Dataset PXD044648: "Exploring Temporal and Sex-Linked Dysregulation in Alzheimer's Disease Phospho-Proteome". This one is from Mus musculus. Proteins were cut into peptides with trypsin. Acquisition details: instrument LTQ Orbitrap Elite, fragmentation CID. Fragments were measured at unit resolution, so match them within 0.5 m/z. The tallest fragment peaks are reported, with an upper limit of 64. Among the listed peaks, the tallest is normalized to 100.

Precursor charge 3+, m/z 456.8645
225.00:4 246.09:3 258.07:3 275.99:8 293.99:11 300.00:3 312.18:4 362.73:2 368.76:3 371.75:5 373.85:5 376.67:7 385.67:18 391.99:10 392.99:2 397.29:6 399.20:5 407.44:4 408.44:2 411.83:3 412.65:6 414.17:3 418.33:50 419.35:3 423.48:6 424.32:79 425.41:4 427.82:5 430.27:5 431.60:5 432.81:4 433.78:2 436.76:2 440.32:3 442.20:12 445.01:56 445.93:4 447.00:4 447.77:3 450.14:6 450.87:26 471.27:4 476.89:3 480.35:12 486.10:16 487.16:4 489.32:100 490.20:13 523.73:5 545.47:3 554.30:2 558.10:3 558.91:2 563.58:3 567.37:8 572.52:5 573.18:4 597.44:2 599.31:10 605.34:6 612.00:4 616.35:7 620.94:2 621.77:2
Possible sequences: {"HSS[Phospho]PSGHLSHSR": "50%", "HSSPS[Phospho]GHLSHSR": "45%"}
Same sequence; the site is what is uncertain.
Fragment annotation (best match): 399.20 y3 | 486.10 y4 | 599.31 y5 | 489.32 y9 2+ | 391.99 b3 | 385.67 b7 2+ | 442.20 b8 2+ | 480.35 y9-H2O 2+ | 567.37 y11-H3PO4 2+ | 293.99 b3-H3PO4 | 424.32 precursor-H3PO4 3+ | 450.87 precursor-H2O 3+ | 392.99 b3 isotope | 487.16 y4 isotope